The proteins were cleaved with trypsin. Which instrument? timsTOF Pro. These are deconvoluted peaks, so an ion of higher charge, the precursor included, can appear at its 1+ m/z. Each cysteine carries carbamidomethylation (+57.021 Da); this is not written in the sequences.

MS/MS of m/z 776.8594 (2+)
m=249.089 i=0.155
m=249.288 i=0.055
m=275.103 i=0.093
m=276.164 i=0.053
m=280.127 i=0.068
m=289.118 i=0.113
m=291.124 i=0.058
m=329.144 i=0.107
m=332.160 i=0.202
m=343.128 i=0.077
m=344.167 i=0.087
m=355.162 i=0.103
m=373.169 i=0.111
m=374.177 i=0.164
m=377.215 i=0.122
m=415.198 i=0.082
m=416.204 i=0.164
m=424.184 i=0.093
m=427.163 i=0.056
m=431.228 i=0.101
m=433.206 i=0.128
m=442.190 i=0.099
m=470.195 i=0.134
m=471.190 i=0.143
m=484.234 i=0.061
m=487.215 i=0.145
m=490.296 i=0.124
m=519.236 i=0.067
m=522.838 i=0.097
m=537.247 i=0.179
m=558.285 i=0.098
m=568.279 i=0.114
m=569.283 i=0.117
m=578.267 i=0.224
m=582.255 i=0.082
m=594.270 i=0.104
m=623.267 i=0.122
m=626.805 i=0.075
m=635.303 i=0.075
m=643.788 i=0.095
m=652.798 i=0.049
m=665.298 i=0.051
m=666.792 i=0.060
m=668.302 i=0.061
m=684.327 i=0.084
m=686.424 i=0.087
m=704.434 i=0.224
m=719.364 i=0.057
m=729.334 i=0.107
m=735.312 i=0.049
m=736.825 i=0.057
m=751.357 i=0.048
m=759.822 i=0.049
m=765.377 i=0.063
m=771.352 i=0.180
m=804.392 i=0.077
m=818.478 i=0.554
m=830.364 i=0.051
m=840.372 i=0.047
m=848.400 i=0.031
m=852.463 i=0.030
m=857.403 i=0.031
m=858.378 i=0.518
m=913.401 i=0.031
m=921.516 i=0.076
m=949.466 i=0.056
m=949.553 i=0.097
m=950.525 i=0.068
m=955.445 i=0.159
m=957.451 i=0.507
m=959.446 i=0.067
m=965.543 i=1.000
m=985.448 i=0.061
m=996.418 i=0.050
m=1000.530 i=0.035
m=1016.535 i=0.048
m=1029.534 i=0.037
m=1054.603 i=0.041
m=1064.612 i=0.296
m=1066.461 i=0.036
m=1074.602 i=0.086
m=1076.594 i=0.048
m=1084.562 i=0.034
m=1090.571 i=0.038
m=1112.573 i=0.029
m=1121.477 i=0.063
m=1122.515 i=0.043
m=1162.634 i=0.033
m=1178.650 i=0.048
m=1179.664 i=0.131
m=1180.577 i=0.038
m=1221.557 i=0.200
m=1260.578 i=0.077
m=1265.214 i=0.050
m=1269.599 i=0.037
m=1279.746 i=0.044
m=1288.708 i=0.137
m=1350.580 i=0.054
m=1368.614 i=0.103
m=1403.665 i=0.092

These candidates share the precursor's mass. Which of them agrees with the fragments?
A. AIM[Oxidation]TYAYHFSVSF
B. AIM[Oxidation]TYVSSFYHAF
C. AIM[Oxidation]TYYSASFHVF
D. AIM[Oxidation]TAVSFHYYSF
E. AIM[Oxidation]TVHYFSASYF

(B)
Matched ions (b and y): 6 for A, 10 for B, 5 for C, 5 for D and 7 for E.

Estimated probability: 0.99
Fragment ions: 374.177: y3, 537.247: y4, 684.327: y5, 771.352: y6, 858.378: y7, 957.451: y8, 1221.557: y10, 1368.614: y11, 332.160: b3, 433.206: b4, 519.236: y4-H2O, 840.372: y7-H2O, 1350.580: y11-H2O, 415.198: b4-H2O, 578.267: b5-H2O